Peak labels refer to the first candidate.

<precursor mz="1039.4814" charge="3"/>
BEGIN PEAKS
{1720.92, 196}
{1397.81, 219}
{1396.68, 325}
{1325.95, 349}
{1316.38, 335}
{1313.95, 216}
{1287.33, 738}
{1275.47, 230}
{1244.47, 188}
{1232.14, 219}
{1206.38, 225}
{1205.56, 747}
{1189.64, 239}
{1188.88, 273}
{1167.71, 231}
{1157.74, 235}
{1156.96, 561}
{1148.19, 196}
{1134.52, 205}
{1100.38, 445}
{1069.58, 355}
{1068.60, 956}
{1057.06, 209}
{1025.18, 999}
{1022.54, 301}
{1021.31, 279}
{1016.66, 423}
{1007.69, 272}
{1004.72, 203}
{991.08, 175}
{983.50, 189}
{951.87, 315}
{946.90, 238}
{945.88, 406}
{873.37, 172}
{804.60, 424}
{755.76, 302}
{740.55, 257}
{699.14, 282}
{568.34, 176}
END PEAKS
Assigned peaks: y4 (568.34); y13^2 (699.14); y6 (740.55); y14^2 (755.76); b14^2 (804.60); b18^2 (1025.18); y10 (1068.60); y10 iso1 (1069.58); y20^2 (1100.38); b10 (1134.52); y21^2 (1156.96); y11 (1167.71); b24^2 (1275.47); y24^2 (1313.95); b25^2 (1325.95); y13 (1396.68); y13 iso1 (1397.81); b15 (1720.92)
First choice: TYPESQVLSEMDNLLN[+0.9840]NVGGDVTATYER [possible]; or TYPESQVLSEMDNLLNN[+0.9840]VGGDVTATYER [unlikely]
Positional isomers that this scan does not fully resolve.

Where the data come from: Sample conditions: run type: fraction series; organism: Methanosaeta and Candidatus Velamenicoccus archaeovorus (enrichment culture); material: cells; medium: methanogenic medium with limonene as carbon source; fraction: gel slice 01. Proteins were cut into peptides with trypsin. Instrument: LTQ Orbitrap Velos; fragmentation: CID. Low-resolution MS/MS; allow 0.5 m/z on fragment masses.